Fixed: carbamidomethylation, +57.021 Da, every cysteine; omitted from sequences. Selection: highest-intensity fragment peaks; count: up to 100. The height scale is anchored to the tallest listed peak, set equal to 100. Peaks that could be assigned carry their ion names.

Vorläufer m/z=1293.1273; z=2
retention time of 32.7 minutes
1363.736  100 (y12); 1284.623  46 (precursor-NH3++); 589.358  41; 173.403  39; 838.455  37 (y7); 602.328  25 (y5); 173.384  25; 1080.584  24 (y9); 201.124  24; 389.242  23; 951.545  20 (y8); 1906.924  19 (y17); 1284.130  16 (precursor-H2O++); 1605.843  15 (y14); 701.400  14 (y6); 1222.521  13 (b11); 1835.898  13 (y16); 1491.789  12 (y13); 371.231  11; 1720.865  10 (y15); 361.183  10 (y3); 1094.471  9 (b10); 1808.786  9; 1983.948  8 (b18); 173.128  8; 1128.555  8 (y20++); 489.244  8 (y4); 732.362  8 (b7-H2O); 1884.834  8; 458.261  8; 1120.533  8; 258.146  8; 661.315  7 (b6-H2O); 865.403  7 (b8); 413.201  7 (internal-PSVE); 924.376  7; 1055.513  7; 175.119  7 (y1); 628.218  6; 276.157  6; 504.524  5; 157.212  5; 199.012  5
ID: TEVFTTADDNQPSVEIHVLQGER
Confidence: 0.98
Mods: none | Formula: C110H173N31O41 | Mass error: -0.2 ppm | Protein's organism: Ferrimicrobium acidiphilum | Precursor neutral mass: 2584.240 Da

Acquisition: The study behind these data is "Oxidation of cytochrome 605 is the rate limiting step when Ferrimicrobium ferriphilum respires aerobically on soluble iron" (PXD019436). Sampled organism(s): Ferrimicrobium acidiphilum DSM 19497. The sample: run type: fraction series; strain: DSM 19497; material: cells; fraction: basic reverse phase fraction 07. Proteins were proteolysed with trypsin. The peptide ions were fragmented by HCD; the mass spectrometer was Orbitrap Fusion.